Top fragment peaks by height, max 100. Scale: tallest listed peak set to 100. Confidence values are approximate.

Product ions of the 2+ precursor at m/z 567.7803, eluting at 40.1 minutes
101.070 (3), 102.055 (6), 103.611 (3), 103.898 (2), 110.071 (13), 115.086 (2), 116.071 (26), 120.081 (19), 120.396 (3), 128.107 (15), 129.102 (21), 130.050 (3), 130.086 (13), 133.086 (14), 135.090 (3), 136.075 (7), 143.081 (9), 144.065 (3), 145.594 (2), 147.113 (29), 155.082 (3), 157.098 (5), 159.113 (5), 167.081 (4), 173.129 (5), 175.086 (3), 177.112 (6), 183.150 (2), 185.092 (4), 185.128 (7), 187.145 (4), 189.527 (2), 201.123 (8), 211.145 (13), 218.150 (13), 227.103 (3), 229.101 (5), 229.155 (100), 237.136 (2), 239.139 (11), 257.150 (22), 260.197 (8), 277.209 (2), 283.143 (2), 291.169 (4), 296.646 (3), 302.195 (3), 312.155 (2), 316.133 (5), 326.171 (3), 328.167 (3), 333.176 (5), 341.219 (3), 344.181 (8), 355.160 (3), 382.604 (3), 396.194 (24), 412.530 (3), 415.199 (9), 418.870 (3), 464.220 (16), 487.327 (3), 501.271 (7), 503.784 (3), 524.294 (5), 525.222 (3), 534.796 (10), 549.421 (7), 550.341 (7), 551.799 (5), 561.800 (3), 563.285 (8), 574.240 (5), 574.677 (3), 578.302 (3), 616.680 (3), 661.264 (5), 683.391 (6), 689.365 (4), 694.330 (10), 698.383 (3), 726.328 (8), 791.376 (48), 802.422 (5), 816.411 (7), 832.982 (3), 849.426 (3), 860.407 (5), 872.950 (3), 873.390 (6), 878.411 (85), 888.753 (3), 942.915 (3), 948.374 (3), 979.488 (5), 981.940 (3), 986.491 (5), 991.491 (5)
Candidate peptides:
* [Acetyl]-TISPMVMDAK, 99%
Modified residues: acetylation on the N-terminus
Elemental formula: C48H83N11O16S2
Precursor error: -0.0 ppm
Matched intensity: 59%
Bonds covered: 9 of 9
Protein: Vinculin (VCL, P18206)
Location: 793-802
Species: Homo sapiens
Precursor neutral mass: 1133.546 Da
Fragment ions:
y1: 147.113
y2: 218.150
y3: 333.176
y4: 464.220
y5: 563.285
y6: 694.330
y7: 791.376
y7++: 396.194
y8: 878.411
y9: 991.491
b1: 144.065
b2: 257.150
b3: 344.181
y1-H2O: 129.102
y1-NH3: 130.086
y2-NH3: 201.123
y8-H2O: 860.407
b2-H2O: 239.139
b3-H2O: 326.171
a1: 116.071
a2: 229.155
internal SP-CO: 157.098
internal SP-H2O: 167.081
internal SP: 185.092
internal PM: 229.101
internal SPM: 316.133
internal PMV: 328.167
internal SPMV: 415.199

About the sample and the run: Origin (species): Homo sapiens. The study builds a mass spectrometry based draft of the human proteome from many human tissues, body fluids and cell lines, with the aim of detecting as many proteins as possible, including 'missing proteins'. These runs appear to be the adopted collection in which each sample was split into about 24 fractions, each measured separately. Cleaved with trypsin. Fragmentation was carried out by HCD.